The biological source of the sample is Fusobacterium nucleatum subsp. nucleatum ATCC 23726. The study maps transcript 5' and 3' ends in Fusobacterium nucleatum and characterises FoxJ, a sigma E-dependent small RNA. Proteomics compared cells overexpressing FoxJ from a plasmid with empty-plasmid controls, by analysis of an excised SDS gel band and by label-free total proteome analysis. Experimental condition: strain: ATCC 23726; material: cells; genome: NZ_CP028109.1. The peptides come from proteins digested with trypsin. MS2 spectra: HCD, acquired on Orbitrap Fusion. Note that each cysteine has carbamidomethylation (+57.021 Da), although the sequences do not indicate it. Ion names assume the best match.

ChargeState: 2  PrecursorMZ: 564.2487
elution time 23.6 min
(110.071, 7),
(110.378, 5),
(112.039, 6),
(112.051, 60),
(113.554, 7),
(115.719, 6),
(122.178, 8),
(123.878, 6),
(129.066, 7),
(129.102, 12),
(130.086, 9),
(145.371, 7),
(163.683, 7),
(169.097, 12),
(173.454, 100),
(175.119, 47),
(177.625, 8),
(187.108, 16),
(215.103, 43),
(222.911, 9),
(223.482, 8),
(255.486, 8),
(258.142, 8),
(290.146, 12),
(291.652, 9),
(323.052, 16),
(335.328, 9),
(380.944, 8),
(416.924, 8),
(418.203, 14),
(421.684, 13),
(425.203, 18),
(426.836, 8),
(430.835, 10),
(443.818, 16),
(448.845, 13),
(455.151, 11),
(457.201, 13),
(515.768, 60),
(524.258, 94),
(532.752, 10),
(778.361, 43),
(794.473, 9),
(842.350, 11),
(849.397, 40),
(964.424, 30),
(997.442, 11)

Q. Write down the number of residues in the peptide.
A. 10 amino acid residues.

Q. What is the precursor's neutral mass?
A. The m/z less the proton mass (1.00728), all multiplied by 2, is 1126.483 Da.

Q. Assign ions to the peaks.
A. y1 +R = 175.12; y2 +D = 290.15; y4 +PH = 524.26; y7 +GNM[Oxidation] = 842.35; y7++ = 421.68; b2 +VD = 215.10; b5 +AGN = 457.20; y7-CH4SO = 778.36; y8-CH4SO = 849.40; y9-CH4SO = 964.42; a2 = 187.11; a3 = 258.14; immonium H = 110.07

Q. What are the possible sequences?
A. VDAGNM[Oxidation]PHDR
Certainty: 0.99